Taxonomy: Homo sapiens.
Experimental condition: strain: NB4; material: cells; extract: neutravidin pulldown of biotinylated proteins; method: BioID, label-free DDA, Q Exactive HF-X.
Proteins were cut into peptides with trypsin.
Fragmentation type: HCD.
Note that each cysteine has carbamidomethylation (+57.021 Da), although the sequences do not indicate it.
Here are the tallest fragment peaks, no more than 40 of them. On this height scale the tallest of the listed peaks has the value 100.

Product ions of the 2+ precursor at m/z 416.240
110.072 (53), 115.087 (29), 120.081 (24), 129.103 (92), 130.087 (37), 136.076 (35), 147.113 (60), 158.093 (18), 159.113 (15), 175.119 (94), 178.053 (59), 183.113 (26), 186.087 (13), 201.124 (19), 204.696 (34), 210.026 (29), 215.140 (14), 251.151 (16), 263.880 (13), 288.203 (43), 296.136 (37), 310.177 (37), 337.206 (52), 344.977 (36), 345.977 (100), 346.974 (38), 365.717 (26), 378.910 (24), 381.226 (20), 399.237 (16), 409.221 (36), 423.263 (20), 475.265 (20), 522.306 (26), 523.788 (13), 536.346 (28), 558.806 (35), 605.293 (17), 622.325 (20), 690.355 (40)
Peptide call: TGHLIYK (prob. 0.99)
Modified residues: none
Formula: C39H62N10O10
Monoisotopic mass: 830.4650 Da
Explained intensity: 41%
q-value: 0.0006
Precursor neutral mass: 830.465 Da
Peptide ends: one end was not made by the enzyme
Assignments:
imm H: 110.072
y1-H2O+: 129.103
y1-NH3+: 130.087
imm Y: 136.076
y1+: 147.113
b3+: 296.136
y2+: 310.177
y5++: 337.206
y6++: 365.717
a4+: 381.226
b4+: 409.221
y3+: 423.263
b5+: 522.306
y4+: 536.346